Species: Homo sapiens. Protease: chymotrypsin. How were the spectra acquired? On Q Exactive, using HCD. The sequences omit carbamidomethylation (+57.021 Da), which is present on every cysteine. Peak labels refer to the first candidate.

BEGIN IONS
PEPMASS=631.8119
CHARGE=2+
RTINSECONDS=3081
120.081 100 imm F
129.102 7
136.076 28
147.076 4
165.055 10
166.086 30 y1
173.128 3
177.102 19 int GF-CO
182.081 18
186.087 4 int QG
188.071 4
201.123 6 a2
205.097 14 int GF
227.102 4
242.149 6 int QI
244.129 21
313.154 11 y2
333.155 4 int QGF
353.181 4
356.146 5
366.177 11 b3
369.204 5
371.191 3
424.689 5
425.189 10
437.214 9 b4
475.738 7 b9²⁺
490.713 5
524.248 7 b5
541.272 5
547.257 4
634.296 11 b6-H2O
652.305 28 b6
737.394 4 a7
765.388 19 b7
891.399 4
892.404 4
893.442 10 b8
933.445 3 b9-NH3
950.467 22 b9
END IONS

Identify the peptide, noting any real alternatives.
DLHASQIQGFF
Confidence: 0.99
Alternative assignments: none

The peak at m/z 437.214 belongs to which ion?
What appears at m/z 437.214 is b4, namely the first 4 residues (DLHA), charge 1+.

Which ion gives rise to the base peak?
mz=120.081; ion=imm F; description=the immonium ion of phenylalanine